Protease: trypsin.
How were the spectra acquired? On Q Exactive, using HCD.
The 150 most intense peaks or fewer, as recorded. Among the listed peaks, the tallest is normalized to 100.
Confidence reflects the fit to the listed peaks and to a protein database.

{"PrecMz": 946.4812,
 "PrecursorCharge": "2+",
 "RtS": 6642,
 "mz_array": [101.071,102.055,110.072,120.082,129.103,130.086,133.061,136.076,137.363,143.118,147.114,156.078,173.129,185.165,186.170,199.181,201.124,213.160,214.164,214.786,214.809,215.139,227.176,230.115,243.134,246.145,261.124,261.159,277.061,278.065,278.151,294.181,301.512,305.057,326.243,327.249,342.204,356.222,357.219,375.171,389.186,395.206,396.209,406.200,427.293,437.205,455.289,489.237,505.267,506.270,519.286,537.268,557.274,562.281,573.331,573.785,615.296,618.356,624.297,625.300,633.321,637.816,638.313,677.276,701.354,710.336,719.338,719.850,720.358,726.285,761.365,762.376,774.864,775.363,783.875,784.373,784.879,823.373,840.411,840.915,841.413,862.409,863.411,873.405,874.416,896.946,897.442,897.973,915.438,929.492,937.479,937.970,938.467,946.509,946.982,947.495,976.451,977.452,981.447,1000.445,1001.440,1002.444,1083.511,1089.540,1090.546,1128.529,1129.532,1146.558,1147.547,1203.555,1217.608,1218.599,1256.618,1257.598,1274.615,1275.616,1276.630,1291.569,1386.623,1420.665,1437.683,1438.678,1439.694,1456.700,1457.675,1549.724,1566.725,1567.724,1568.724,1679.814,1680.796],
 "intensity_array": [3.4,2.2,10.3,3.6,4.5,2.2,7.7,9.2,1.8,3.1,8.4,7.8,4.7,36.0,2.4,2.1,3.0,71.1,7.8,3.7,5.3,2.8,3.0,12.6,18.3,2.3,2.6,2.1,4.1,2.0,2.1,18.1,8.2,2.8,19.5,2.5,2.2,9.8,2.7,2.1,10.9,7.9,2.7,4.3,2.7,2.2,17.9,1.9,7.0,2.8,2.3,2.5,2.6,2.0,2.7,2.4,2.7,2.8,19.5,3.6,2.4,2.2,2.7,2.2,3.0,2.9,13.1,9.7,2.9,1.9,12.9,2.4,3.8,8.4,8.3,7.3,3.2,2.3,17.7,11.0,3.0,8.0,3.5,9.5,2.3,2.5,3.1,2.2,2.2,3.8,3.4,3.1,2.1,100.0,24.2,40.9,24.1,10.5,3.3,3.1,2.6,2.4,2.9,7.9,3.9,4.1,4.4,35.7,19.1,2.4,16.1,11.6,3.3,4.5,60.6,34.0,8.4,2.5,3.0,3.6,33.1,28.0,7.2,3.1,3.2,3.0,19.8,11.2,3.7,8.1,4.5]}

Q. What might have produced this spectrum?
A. VLLEYGAGINTHSNEFK
Match probability: 99%
Runners-up: none

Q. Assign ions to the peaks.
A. y1 at 147.11; y2 at 294.18; y4 at 537.27; y5 at 624.30; y6 at 761.37; y7 at 862.41; y8 at 976.45; y9 at 1089.54; y10 at 1146.56; y10^2 at 573.79; y11 at 1217.61; y12 at 1274.62; y12^2 at 637.82; y13 at 1437.68; y13^2 at 719.34; y14 at 1566.73; y14^2 at 783.88; y15 at 1679.81; y15^2 at 840.41; y16^2 at 896.95; b2 at 213.16; b3 at 326.24; b4 at 455.29; b5 at 618.36; y1-H2O at 129.10; y1-NH3 at 130.09; y3-NH3 at 406.20; y10-NH3 at 1129.53; y12-H2O at 1256.62; y12-NH3 at 1257.60; y13-NH3 at 1420.67; y13-H2O^2 at 710.34; y14-NH3 at 1549.72; y14-H2O^2 at 774.86; y14-NH3^2 at 775.36; a2 at 185.17; a4 at 427.29; precursor-H2O^2 at 937.48; internal LL-CO at 199.18; internal LE-CO at 215.14; internal LL at 227.18; internal LE at 243.13; internal LLE at 356.22; internal LLEY at 519.29; immonium E at 102.06; immonium H at 110.07; immonium F at 120.08; immonium Y at 136.08; a2 M+1 at 186.17; b2 M+1 at 214.16; b3 M+1 at 327.25; y5 M+1 at 625.30; y12^2 M+1 at 638.31; y14^2 M+1 at 784.37; y14^2 M+2 at 784.88; y15^2 M+1 at 840.92; y15^2 M+2 at 841.41; y7 M+1 at 863.41; y16^2 M+1 at 897.44; y8 M+1 at 977.45; y9 M+1 at 1090.55; y12 M+1 at 1275.62; y12 M+2 at 1276.63; y13 M+1 at 1438.68; y13 M+2 at 1439.69; y14 M+1 at 1567.72; y14 M+2 at 1568.72

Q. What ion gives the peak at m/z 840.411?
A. The ion at m/z 840.411 is y15^2, corresponding to the last 15 residues (LEYGAGINTHSNEFK), charge 2+.

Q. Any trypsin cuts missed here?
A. Missed sites: 0.